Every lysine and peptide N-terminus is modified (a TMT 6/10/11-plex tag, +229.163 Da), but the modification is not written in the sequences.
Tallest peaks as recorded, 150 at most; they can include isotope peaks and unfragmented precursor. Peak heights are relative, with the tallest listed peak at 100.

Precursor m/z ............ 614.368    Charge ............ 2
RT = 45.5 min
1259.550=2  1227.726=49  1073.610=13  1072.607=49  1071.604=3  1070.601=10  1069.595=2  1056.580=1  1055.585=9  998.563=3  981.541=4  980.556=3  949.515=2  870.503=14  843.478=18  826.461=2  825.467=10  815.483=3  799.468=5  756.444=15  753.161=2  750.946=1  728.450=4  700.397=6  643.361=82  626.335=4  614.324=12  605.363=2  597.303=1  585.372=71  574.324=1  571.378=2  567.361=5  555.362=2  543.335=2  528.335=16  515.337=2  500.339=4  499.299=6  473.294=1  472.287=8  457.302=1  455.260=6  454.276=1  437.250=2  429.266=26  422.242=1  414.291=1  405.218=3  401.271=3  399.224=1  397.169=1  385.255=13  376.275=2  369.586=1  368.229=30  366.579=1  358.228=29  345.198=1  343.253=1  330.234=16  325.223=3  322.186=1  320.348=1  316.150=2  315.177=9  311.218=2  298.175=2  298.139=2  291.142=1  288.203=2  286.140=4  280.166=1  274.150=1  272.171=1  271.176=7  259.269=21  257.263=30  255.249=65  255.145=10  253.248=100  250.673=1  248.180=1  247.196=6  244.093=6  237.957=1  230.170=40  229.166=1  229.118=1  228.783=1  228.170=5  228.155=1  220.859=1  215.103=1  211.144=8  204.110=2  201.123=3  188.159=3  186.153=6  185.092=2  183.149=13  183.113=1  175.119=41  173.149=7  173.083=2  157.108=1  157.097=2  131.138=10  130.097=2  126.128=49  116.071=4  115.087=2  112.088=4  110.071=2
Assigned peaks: imm. R-NH3 (112.09), tag reporter (126.13), tag reporter (131.14), int(SP-CO) (157.10), y1-H2O (157.11), y1 (175.12), int(IS-H2O) (183.11), int(PL-CO) (183.15), int(SP) (185.09), int(IS) (201.12), int(PL) (211.14), int(VD) (215.10), int(DI) (229.12), tag ion (230.17), y2-NH3 (271.18), int(ISP-H2O) (280.17), int(AVD) (286.14), y2 (288.20), int(DIS-H2O) (298.14), int(ISP) (298.18), int(DIS) (316.15), a1 (330.23), b1 (358.23), y3-NH3 (368.23), y3 (385.26), int(AVDI) (399.22), a2 (401.27), b2 (429.27), y4-H2O (454.28), y4-NH3 (455.26), y4 (472.29), y4 isotope (473.29), a3 (500.34), b3 (528.34), y5-H2O (567.36), y5 (585.37), prec-H2O^2 (605.36), b4-NH3 (626.34), b4 (643.36), y6 (700.40), a5 (728.45), b5 (756.44), y7 (799.47), a6 (815.48), b6-H2O (825.47), b6 (843.48), y8 (870.50), prec (1227.73)
Proposed sequence: QAVDISPLR - 99%
Mods: only the fixed ones
Chemical formula: C51[13C]4H95N14[15N]O16
Calculated mass: 1226.7186 Da
Explained intensity: 59%
Backbone bonds with an ion: 8 of 8
Precursor neutral mass: 1226.721 Da
Stretches of unproven order: none

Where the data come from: Sampled organism(s): Lathyrus oleraceus subsp. oleraceus. Recorded for this sample: material: seed protein isolate. Digestion protease: trypsin. Note that the instrument was Q Exactive.